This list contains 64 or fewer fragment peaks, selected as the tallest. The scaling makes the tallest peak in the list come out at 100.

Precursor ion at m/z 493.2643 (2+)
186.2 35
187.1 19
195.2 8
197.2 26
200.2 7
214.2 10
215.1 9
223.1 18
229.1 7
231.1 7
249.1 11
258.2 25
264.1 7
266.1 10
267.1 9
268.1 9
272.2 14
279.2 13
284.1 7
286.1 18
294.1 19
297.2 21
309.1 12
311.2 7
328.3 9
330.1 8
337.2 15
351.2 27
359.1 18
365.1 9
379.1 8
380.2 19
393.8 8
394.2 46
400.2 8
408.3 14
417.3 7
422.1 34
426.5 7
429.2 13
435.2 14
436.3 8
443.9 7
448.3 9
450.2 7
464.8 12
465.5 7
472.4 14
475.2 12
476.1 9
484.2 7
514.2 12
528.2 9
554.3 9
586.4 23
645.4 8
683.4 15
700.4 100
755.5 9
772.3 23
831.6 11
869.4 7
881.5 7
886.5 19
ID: VWNNLSPR
Confidence: 99%
Molecular formula: C44H68N14O12; Theoretical neutral mass: 984.5141 Da; Precursor error: -0.1 ppm; Matched intensity: 29%; Backbone bonds with an ion: 6 of 7; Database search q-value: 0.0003; Source protein: Ribosomal biogenesis protein LAS1L (Las1l, A2BE28); Protein positions: 280-287
Fragment assignments: 700.4 is y6, 258.2 is a2, 586.4 is y5, 886.5 is y7, 359.1 is y3, 286.1 is b2, 272.2 is y2, 472.4 is y4, 514.2 is b4, 268.1 is b2-H2O, 400.2 is b3, 443.9 is y7++, 869.4 is y7-NH3

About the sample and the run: Organism: Mus musculus. The study asks which proteins the TP53 target E3 ubiquitin ligase RNF144B controls during suppression of transformation. Oncogene-expressing (E1A and HRas G12V) mouse embryonic fibroblasts carrying a control shRNA against Renilla luciferase or an shRNA against Rnf144b were compared by label-free steady-state proteomics in three biological replicates each. The sample: material: oncogene-expressing (E1A, HRas G12V) mouse embryonic fibroblasts; genotype: control shRNA (Renilla); medium: DMEM with 10% FBS. The digest was prepared with trypsin. Note that the data were acquired on Orbitrap Eclipse with HCD fragmentation. Fragment m/z values are accurate only to about 0.5.